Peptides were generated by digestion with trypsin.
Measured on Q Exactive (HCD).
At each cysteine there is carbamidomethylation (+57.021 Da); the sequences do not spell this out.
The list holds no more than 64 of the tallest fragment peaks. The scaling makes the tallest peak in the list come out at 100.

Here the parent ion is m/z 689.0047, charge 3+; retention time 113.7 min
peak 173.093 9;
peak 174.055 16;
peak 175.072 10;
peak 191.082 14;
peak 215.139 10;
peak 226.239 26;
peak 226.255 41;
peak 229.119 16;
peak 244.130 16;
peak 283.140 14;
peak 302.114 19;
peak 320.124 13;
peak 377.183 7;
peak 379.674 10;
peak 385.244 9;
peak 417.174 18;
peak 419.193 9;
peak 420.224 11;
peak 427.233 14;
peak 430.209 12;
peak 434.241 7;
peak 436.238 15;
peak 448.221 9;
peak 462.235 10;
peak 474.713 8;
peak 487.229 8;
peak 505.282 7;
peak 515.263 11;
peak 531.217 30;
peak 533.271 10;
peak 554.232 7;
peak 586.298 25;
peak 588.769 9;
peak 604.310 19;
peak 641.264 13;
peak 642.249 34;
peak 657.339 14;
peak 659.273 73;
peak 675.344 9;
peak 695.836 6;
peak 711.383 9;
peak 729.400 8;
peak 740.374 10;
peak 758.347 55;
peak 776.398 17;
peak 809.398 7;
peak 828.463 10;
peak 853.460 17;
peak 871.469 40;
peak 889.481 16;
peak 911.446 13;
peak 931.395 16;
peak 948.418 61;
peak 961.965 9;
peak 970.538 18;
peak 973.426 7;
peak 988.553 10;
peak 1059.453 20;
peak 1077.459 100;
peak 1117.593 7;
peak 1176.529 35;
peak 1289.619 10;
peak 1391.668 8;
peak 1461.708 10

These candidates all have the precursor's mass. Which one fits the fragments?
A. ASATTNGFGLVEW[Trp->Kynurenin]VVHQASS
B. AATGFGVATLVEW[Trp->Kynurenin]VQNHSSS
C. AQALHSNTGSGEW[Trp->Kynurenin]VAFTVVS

The answer is B, AATGFGVATLVEW[Trp->Kynurenin]VQNHSSS. b and y ions matched in the spectrum: 0 for A, 24 for B and 0 for C.

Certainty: probable
Assigned peaks: 173.093 [int AT], 175.072 [y2-H2O], 215.139 [int TL], 229.119 [int VE], 244.130 [b3], 283.140 [b4-H2O], 302.114 [int EW[Trp->Kynurenin]-H2O], 320.124 [int EW[Trp->Kynurenin]], 377.183 [int ATGF], 379.674 [y7 2+], 385.244 [int VATL], 417.174 [y4], 419.193 [int VEW[Trp->Kynurenin]], 420.224 [a5], 430.209 [b5-H2O], 448.221 [b5], 474.713 [y8 2+], 487.229 [b6-H2O], 531.217 [y5], 586.298 [b7-H2O], 588.769 [y10 2+], 604.310 [b7], 641.264 [y6-H2O], 642.249 [y6-NH3], 657.339 [b8-H2O], 659.273 [y6], 675.344 [b8], 695.836 [y12 2+], 758.347 [y7], 776.398 [b9], 809.398 [y15 2+], 871.469 [b10-H2O], 889.481 [b10], 911.446 [y17 2+], 931.395 [y8-NH3], 948.418 [y8], 961.965 [y18 2+], 970.538 [b11-H2O], 988.553 [b11], 1059.453 [y9-H2O], 1077.459 [y9], 1117.593 [b12], 1176.529 [y10], 1289.619 [y11], 1461.708 [y13]